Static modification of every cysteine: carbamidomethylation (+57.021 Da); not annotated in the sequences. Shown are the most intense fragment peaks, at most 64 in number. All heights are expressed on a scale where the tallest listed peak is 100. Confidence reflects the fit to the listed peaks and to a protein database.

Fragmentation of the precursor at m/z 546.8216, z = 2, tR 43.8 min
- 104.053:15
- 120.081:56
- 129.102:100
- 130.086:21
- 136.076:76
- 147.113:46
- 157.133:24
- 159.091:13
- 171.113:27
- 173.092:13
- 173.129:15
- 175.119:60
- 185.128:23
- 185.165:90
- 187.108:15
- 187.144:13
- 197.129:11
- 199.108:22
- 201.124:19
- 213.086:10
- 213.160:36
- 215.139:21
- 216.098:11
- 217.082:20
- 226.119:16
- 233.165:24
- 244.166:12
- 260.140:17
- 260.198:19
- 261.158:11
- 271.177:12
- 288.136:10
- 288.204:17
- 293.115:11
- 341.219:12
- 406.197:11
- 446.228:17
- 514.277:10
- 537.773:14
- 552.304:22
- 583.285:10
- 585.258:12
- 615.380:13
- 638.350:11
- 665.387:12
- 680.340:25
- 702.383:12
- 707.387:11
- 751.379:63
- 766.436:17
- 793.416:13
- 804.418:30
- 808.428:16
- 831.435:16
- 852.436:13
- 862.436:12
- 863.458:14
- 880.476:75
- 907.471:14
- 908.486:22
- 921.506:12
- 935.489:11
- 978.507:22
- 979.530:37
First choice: IVNTLYEIK
Conf.: almost certain
Chemical formula: C51H85N11O15
Calculated monoisotopic mass: 1091.6227 Da
Share of listed intensity explained: 36%
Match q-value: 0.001
Fragment assignments: {"y1-H2O": 129.102, "a2": 185.165, "imm(Y)": 136.076, "y7": 880.476, "y1": 147.113, "b2": 213.160, "y4": 552.304, "y1-NH3": 130.086, "y2": 260.198, "y6": 766.436, "y7-NH3": 863.458, "y5": 665.387, "int(LYE)": 406.197}

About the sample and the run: Proteolysis: trypsin. Instrument = Orbitrap Fusion Lumos.